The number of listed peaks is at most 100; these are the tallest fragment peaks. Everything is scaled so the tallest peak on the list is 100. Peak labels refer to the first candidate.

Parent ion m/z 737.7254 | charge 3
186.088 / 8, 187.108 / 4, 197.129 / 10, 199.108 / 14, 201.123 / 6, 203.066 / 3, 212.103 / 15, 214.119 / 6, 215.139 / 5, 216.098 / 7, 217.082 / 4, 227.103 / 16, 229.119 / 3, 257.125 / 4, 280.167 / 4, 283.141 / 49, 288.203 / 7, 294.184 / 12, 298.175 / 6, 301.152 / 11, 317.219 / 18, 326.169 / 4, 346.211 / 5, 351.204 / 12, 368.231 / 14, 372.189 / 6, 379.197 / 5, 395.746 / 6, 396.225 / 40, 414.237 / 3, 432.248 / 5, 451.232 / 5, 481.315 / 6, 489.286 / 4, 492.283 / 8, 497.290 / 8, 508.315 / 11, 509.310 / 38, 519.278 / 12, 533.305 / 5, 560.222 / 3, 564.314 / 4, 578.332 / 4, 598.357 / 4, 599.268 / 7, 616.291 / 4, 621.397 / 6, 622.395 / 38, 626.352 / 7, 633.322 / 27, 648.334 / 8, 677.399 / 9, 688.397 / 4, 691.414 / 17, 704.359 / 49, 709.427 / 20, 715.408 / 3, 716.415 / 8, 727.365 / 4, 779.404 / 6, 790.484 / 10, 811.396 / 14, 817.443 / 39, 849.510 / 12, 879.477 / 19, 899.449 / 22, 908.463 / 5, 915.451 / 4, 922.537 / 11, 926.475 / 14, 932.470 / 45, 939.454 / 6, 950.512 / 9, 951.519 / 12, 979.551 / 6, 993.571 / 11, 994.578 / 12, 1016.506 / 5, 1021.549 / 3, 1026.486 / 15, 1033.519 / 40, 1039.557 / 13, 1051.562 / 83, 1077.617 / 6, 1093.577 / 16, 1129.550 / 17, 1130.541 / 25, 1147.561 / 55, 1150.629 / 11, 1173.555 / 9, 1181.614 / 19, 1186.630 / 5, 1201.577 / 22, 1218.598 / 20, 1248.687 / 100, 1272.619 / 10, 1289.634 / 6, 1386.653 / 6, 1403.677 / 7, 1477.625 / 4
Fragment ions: 317.219: y3 +GLK; 432.248: y4 +D; 519.278: y5 +S; 633.322: y6 +N; 704.359: y7 +A; 817.443: y8 +L; 932.470: y9 +D; 1033.519: y10 +T; 1147.561: y11 +N; 1218.598: y12 +A; 1289.634: y13 +A; 1403.677: y14 +N; 212.103: b2 +PN; 283.141: b3 +A; 396.225: b4 +I; 509.310: b5 +I; 622.395: b6 +L; 709.427: b7 +S; 922.537: b9 +VN; 993.571: b10 +A; 414.237: y4-H2O; 616.291: y6-NH3; 915.451: y9-NH3; 1129.550: y11-H2O; 1130.541: y11-NH3; 1201.577: y12-NH3; 1272.619: y13-NH3; 1386.653: y14-NH3; 379.197: b4-NH3; 492.283: b5-NH3; 691.414: b7-H2O; 790.484: b8-H2O; 368.231: a4; 481.315: a5; 186.088: internal-NA; 187.108: internal-SV; 201.123: internal-LS; 203.066: internal-SD; 214.119: internal-VN; 216.098: internal-NT; 217.082: internal-TD; 229.119: internal-DL; 257.125: internal-NAA; 301.152: internal-SVN; 372.189: internal-SVNA; 994.578: b10 13C
Top candidate: PNAIILSVNAANTDLANSDGLK - 99%
PTMs: none; Elemental formula: C94H159N27O34; Bond coverage: 18 of 21; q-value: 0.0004; Source protein: Vacuolar protein sorting-associated protein 1 (VPS1, P21576); Position in protein: 209-230; Stretches of unproven order: P1-N2, G20-K22

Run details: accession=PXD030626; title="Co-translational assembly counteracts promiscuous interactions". Material from Saccharomyces cerevisiae was analysed. The study asks whether structural motifs in yeast nucleoporins drive co-translational assembly of nuclear pore subcomplexes. Quantitative mass spectrometry of StrepII-tagged Nsp1 pull-downs compared complex composition between Nup57 wild-type and Nup57 mutant strains (alpha-beta domain deletion and CCS1 chimeras with Nup82). Recorded for this sample: material: affinity pull-down eluate. Cleavage enzyme: trypsin. MS instrument: Orbitrap Fusion Lumos. Note that fragments of known charge are reported as if singly charged.